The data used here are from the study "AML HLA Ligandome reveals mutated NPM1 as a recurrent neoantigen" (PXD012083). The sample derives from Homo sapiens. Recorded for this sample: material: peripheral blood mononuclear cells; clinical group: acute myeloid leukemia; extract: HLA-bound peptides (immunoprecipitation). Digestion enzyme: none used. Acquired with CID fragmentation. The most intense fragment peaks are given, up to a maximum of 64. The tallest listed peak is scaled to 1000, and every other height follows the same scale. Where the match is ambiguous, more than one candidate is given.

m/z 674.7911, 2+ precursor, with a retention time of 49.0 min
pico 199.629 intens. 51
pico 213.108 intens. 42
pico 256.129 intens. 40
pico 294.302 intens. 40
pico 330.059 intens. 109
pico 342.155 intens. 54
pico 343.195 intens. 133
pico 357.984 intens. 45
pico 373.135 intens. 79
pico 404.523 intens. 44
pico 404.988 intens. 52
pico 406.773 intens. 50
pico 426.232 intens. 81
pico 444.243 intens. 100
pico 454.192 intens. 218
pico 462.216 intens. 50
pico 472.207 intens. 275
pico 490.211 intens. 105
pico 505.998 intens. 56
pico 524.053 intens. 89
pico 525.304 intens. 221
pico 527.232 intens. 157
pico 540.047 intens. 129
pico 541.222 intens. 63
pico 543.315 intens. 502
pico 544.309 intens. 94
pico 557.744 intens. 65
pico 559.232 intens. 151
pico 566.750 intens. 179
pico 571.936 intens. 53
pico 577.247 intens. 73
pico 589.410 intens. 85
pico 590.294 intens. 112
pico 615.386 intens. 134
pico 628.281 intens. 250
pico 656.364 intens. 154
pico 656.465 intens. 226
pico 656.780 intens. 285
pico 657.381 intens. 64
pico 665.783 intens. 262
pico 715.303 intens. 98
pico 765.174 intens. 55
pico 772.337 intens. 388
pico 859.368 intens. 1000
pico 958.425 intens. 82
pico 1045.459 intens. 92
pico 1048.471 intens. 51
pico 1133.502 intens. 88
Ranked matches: {"SESSVSGSTGQWH": "99%"}
Mods: none
Calculated monoisotopic mass: 1347.5691 Da
Precursor mass error: -1.1 ppm
Measured neutral mass: 1347.568 Da
Order not shown by the fragments: S1-E2, G10-Q11, W12-H13
Marked peaks:
y2+	342.155
b4-H2O+	373.135
a5+	462.216
b5-H2O+	472.207
b5+	490.211
y4+	527.232
y11-H2O++	557.744
b6-H2O+	559.232
y11++	566.750
b6+	577.247
y5+	628.281
parent-H2O++	665.783
y6+	715.303
y7+	772.337
y8+	859.368
y9+	958.425
y10+	1045.459